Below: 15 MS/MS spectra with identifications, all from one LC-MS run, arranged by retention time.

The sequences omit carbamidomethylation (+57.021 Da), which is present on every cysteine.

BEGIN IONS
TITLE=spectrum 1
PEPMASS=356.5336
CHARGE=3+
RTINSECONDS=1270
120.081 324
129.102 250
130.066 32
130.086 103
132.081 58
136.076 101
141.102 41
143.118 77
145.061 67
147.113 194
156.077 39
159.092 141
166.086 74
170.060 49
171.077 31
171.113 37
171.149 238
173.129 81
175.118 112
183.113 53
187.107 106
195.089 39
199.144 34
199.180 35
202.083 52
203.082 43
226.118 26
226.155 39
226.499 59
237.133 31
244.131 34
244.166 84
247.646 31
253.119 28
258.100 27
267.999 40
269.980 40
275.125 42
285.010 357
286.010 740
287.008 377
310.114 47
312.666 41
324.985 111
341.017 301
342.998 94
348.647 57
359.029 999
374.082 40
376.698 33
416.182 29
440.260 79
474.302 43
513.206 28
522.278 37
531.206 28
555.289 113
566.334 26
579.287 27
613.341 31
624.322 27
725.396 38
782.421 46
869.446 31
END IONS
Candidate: VVSGGLDGHVK [0.90]
Annotation: y1 +K (147.113), y4 +GHV (440.260), y5 +D (555.289), y7 +GL (725.396), y8 +G (782.421), y9 +S (869.446), b2 +VV (199.144), y1-H2O (129.102), y1-NH3 (130.086), a2 (171.149)

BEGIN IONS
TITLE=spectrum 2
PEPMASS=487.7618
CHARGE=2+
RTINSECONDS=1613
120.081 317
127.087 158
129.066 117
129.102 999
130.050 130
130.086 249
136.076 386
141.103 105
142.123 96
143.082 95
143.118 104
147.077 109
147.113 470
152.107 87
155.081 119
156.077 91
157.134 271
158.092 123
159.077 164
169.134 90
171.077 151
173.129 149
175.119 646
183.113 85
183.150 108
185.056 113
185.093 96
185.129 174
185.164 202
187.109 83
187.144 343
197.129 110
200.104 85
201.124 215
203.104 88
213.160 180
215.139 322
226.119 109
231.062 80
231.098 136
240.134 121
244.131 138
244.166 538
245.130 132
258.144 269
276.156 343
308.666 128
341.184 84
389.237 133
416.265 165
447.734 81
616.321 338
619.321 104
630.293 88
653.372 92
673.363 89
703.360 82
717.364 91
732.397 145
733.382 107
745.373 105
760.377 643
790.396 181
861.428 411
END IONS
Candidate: LTGSPCAIR [0.90]
Annotation: y1 +R (175.119), y5 (616.321), y5²⁺ (308.666), y6 +S (703.360), y7 +G (760.377), y8 +T (861.428), b2 +LT (215.139), y1-NH3 (158.092), b2-H2O (197.129), b4-H2O (341.184), a2 (187.144), a3 (244.166)

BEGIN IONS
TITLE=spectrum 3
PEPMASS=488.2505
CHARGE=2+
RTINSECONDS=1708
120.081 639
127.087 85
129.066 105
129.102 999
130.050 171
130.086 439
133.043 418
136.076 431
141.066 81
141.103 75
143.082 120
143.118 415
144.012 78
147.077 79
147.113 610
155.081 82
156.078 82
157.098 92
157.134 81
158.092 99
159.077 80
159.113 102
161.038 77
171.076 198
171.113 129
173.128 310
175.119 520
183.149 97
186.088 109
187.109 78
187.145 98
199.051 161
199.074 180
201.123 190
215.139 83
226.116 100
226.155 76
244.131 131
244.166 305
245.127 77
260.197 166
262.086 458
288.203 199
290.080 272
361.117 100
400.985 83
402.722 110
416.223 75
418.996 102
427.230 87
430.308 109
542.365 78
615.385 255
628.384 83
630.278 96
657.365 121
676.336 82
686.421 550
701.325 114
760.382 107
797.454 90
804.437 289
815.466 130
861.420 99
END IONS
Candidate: CEAGQGLIK [0.99]
Annotation: y1 +K (147.113), y2 +I (260.197), y4 +GL (430.308), y6 +GQ (615.385), y7 +A (686.421), y8 +E (815.466), b2 +CE (290.080), b3 +A (361.117), y1-H2O (129.102), y1-NH3 (130.086), y8-H2O (797.454), a1 (133.043), a2 (262.086)

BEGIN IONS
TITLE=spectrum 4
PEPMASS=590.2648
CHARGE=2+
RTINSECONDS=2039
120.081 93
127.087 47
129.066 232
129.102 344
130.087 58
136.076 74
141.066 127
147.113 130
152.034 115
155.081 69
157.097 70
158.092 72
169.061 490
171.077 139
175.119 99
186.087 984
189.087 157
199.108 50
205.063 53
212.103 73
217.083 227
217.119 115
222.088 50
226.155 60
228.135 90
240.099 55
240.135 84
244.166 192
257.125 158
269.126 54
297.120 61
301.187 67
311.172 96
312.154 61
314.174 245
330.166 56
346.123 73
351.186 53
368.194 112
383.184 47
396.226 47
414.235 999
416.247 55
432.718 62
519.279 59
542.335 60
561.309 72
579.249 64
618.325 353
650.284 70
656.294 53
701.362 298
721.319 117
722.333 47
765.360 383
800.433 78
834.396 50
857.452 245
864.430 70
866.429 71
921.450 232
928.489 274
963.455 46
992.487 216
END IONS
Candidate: SEELAAGMEDK [0.90]
Annotation: y1 +K (147.113), y5 (579.249), y6 +A (650.284), y7 +A (721.319), y8 +L (834.396), y9 +E (963.455), b2 +SE (217.083), b3 +E (346.123), y1-H2O (129.102), y1-NH3 (130.087), a2 (189.087)

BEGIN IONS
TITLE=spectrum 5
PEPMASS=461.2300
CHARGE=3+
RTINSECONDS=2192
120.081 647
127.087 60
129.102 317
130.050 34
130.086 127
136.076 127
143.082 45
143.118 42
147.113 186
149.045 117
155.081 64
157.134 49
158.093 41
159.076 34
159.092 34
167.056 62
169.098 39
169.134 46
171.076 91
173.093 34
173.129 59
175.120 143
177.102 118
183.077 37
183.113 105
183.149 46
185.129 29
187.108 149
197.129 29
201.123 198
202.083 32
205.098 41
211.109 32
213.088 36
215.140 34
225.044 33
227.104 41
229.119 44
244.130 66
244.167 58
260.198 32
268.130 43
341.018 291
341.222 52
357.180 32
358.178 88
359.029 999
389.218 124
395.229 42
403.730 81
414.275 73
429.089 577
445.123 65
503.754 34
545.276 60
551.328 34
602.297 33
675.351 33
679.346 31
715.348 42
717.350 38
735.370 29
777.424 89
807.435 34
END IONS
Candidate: EVFGGDPEHPAVK [0.99]
Annotation: y1 +K (147.113), y4 +PAV (414.275), y5 +H (551.328), y7 +PE (777.424), y7²⁺ (389.218), y10²⁺ +GGD (503.754), b2 +EV (229.119), y1-H2O (129.102), y1-NH3 (130.086), b2-H2O (211.109), b3-H2O (358.178), a2 (201.123), imm F (120.081)

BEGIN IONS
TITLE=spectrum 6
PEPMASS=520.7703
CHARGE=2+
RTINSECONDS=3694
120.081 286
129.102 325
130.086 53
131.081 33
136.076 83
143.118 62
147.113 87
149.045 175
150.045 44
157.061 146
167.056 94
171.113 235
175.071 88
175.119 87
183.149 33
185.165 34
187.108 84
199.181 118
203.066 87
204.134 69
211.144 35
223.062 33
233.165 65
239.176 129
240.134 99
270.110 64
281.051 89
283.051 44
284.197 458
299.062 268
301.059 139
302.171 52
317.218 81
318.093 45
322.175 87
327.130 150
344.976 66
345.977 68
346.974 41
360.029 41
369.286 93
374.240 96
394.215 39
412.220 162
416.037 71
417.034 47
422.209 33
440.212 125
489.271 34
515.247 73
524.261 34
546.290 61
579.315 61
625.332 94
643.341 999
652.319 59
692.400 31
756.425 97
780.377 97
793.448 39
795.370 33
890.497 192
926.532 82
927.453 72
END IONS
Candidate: IFQQYWR [0.90]
Annotation: y1 +R (175.119), y3 +YW (524.261), y4 +Q (652.319), y5 +Q (780.377), y6 +F (927.453), a2 (233.165), imm F (120.081), imm Y (136.076)

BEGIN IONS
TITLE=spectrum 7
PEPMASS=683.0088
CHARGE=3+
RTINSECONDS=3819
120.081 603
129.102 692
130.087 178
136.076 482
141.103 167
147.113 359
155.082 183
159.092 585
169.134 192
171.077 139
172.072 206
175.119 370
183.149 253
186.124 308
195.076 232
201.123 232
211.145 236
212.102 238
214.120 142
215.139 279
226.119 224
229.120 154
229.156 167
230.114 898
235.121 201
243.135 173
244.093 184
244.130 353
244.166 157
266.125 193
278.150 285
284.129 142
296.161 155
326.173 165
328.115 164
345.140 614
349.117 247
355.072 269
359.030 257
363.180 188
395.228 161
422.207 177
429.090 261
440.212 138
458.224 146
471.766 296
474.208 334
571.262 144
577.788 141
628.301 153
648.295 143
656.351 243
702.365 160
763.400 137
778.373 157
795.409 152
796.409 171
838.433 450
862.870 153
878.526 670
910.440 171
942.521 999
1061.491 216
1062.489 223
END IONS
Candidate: TQDLWNSM[+15.9949]IPM[+15.9949]GRPGLAK [0.90]
Annotation: y1 +K (147.113), y9 (942.521), y9²⁺ (471.766), y13²⁺ (702.365), y14²⁺ +W (795.409), b2 +TQ (230.114), b3 +D (345.140), b4 +L (458.224), y1-H2O (129.102), y1-NH3 (130.087), y2-NH3 (201.123), y9-CH4SO (878.526), y14-CH4SO²⁺ (763.400), b2-H2O (212.102), b3-NH3 (328.115), b4-H2O (440.212), internal NSM[+15.9949] (349.117), imm W (159.092)

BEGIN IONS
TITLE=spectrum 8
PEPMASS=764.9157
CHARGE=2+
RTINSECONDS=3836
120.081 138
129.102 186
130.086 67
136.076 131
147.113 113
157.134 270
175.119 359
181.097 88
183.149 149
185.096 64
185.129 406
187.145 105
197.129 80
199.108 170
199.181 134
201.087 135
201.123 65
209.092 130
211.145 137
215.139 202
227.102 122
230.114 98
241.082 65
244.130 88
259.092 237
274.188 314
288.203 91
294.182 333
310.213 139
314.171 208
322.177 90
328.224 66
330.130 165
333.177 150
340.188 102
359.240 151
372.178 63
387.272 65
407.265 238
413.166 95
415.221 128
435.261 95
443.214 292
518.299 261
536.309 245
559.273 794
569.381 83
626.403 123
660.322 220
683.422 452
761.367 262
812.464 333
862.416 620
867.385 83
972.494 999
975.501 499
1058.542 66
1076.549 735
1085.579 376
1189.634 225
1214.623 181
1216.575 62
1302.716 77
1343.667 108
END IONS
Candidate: EPLLTLTTTPEGEK [0.90]
Annotation: y1 +K (147.113), y3 +GE (333.177), y5 +PE (559.273), y6 +T (660.322), y7 +T (761.367), y8 +T (862.416), y9 +L (975.501), y10 +T (1076.549), y11 +L (1189.634), y12 +L (1302.716), b2 +EP (227.102), b3 +L (340.188), y1-H2O (129.102), y1-NH3 (130.086), y7-H2O²⁺ (372.178), y10-H2O (1058.542), b2-H2O (209.092), b3-H2O (322.177), b4-H2O (435.261), b5-H2O (536.309), a2 (199.108), internal LLT-H2O (310.213), internal LLT (328.224), internal PEGE (413.166)

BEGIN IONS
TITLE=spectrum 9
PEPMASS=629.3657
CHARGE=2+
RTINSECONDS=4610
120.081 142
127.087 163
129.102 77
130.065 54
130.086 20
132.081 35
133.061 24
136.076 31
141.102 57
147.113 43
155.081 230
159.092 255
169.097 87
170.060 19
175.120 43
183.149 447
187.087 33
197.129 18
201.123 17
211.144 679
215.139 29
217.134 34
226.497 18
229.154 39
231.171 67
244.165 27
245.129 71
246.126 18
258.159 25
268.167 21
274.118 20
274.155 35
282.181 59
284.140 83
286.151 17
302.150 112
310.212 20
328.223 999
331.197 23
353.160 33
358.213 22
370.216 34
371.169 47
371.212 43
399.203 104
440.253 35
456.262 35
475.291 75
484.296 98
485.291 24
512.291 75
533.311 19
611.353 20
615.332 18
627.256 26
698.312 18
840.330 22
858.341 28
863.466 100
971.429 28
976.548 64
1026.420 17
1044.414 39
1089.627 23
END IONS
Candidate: APLLGFSQLSPK [0.90]
Annotation: y1 +K (147.113), y2 +P (244.165), y3 +S (331.197), y8 (863.466), y9 +L (976.548), y10 +L (1089.627), b2 +AP (169.097), b3 +L (282.181), y1-H2O (129.102), y1-NH3 (130.086), a2 (141.102), imm F (120.081)

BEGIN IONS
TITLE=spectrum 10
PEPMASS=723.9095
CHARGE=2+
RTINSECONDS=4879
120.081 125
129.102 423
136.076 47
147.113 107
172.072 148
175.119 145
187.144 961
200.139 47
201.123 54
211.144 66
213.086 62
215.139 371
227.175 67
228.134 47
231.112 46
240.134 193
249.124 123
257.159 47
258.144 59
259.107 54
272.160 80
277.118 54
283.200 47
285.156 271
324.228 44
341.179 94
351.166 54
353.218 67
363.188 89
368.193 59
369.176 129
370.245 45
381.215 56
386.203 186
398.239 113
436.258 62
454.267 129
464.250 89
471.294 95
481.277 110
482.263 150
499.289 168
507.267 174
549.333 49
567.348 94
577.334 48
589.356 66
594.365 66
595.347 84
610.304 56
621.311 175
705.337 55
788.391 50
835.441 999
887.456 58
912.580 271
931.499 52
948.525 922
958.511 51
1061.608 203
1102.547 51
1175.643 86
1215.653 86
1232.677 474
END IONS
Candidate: TLGNLLITNGQFR [0.99]
Annotation: y1 +R (175.119), y4 +GQF (507.267), y5 +N (621.311), y7 +IT (835.441), y8 +L (948.525), y9 +L (1061.608), y10 +N (1175.643), y11 +G (1232.677), b2 +TL (215.139), b3 +G (272.160), b4 +N (386.203), b5 +L (499.289), y6-NH3 (705.337), y8-NH3 (931.499), y11-NH3 (1215.653), b4-H2O (368.193), b4-NH3 (369.176), b5-H2O (481.277), b5-NH3 (482.263), b6-H2O (594.365), b6-NH3 (595.347), a2 (187.144), a5 (471.294), internal GN (172.072), internal NL-CO (200.139), internal LL (227.175), internal NL (228.134), internal LGN (285.156), internal LGNL (398.239), imm F (120.081)

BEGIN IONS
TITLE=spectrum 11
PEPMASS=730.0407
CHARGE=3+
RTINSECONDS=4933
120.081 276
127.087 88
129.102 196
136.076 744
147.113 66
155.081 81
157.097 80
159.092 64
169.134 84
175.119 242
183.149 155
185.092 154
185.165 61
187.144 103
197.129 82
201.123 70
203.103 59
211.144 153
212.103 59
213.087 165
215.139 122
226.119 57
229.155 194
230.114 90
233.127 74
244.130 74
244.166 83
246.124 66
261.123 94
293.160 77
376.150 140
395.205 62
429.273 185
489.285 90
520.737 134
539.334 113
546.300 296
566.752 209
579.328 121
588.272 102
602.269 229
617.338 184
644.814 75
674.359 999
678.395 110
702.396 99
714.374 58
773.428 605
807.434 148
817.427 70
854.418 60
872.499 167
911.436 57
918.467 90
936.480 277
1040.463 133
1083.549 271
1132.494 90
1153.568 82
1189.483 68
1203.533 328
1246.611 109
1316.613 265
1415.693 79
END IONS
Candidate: YPVIDHEYDALVVGAGGSGLR [0.99]
Annotation: y1 +R (175.119), y6 (546.300), y7 +A (617.338), y8 +G (674.359), y9 +V (773.428), y10 +V (872.499), b2 +YP (261.123), b9 (1132.494), b9²⁺ (566.752), b10 +A (1203.533), b10²⁺ (602.269), b11 +L (1316.613), b12 +V (1415.693), a2 (233.127), internal VG-CO (129.102), internal VG (157.097), internal PV-CO (169.134), internal PV (197.129), imm Y (136.076)

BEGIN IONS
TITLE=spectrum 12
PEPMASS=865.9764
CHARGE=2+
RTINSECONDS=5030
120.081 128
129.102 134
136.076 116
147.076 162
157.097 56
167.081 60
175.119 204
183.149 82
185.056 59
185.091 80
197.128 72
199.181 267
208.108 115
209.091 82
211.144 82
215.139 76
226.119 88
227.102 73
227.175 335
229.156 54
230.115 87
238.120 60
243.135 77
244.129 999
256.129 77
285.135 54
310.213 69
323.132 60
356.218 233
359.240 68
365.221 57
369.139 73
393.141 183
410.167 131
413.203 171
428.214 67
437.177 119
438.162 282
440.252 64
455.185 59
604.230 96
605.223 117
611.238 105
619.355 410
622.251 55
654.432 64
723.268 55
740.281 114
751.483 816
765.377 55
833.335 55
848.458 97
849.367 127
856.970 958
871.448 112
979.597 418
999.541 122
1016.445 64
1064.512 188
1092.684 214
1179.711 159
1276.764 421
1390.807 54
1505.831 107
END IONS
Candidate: QPDNPSLDLPPVVLAR [0.99]
Annotation: y1 +R (175.119), y3 +LA (359.240), y6 +PVV (654.432), y7 +P (751.483), y9 +DL (979.597), y10 +L (1092.684), y11 +S (1179.711), y12 +P (1276.764), y13 +N (1390.807), y14 +D (1505.831), b2 +QP (226.119), b4 +DN (455.185), b2-H2O (208.108), b2-NH3 (209.091), b3-H2O (323.132), b4-H2O (437.177), b4-NH3 (438.162), b6-NH3 (622.251), b8-H2O (849.367), prec-H2O²⁺ (856.970), internal PS-CO (157.097), internal PS-H2O (167.081), internal LP-CO (183.149), internal PS (185.091), internal PV (197.128), internal LP (211.144), internal PSLD (413.203)

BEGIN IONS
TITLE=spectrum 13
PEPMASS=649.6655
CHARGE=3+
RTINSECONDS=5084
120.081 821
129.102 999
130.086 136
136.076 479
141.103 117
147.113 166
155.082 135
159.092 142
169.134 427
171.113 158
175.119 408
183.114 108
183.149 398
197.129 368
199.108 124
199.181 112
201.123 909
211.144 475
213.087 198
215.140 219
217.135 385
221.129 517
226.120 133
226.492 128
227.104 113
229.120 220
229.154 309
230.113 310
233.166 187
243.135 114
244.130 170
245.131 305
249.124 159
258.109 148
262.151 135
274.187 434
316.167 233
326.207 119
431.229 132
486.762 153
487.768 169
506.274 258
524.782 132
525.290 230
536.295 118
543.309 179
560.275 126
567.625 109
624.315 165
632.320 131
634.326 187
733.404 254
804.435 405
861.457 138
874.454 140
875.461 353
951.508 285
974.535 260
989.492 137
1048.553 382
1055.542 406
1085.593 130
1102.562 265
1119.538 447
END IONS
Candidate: DLQETLKPELEM[+15.9949]IESR [0.90]
Annotation: y1 +R (175.119), y2 +S (262.151), y9 (1119.538), y9²⁺ (560.275), y10²⁺ +K (624.315), b2 +DL (229.120), y4-NH3²⁺ (244.130), y9-CH4SO (1055.542), a2 (201.123)

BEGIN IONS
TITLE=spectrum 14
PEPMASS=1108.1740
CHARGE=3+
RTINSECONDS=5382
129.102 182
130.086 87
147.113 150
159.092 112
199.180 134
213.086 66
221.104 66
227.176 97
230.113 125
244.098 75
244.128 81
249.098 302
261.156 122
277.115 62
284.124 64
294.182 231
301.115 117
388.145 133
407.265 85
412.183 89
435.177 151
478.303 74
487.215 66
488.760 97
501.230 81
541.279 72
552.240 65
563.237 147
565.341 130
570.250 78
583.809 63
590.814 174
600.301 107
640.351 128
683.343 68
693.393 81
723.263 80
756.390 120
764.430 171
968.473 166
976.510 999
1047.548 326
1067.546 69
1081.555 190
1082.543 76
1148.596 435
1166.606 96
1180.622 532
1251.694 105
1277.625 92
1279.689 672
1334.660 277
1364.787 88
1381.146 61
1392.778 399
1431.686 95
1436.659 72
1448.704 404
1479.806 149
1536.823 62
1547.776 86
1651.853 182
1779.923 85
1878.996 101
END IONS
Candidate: [-17.0265]-QHWQCLENNNQQLWQCRPEEWTLNK [0.90]
Annotation: y1 +K (147.113), y2 +N (261.156), b2 +[-17.0265]-QH (249.098), b3 +W (435.177), b4 +Q (563.237), b5 +C (723.263), y1-H2O (129.102), y1-NH3 (130.086), y2-NH3 (244.128), a2 (221.104), imm W (159.092)

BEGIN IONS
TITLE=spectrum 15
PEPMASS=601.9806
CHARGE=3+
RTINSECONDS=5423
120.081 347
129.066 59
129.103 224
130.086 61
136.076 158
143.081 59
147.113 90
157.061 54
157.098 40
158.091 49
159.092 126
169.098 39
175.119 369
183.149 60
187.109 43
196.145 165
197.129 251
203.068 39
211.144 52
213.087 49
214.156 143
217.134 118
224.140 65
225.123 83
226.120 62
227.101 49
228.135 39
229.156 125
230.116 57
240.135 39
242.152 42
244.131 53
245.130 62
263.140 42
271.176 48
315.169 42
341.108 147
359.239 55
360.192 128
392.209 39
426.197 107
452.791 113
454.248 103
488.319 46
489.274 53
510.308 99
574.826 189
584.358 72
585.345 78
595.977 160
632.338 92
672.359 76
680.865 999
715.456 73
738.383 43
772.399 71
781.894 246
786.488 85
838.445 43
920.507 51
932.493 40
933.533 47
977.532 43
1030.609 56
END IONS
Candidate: QLSDPDEDRFLSLLR [0.99]
Annotation: y1 +R (175.119), y4 +SLL (488.319), y7²⁺ +RFL (452.791), y8²⁺ +D (510.308), y9²⁺ +E (574.826), y10²⁺ +D (632.338), y11²⁺ +P (680.865), y12²⁺ +D (738.383), y13²⁺ +S (781.894), y14²⁺ +L (838.445), b2 +QL (242.152), y1-NH3 (158.091), y2-NH3 (271.176), y11-NH3²⁺ (672.359), b2-H2O (224.140), b2-NH3 (225.123), b4-H2O (426.197), a2 (214.156), prec-H2O³⁺ (595.977), internal SD (203.068), internal DP (213.087), imm F (120.081)

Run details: Sample species: Sporothrix sp. Extracellular vesicles were isolated from two sporotrichosis agents, Sporothrix brasiliensis and Sporothrix schenckii, grown on solid medium, and their protein cargo was characterised by label-free proteomics to find shared and species-specific components. Three biological replicates per species were run, mostly in technical duplicate. Peptides were produced with trypsin as the protease. Fragmentation was carried out by HCD, with Orbitrap Exploris 480 as the instrument.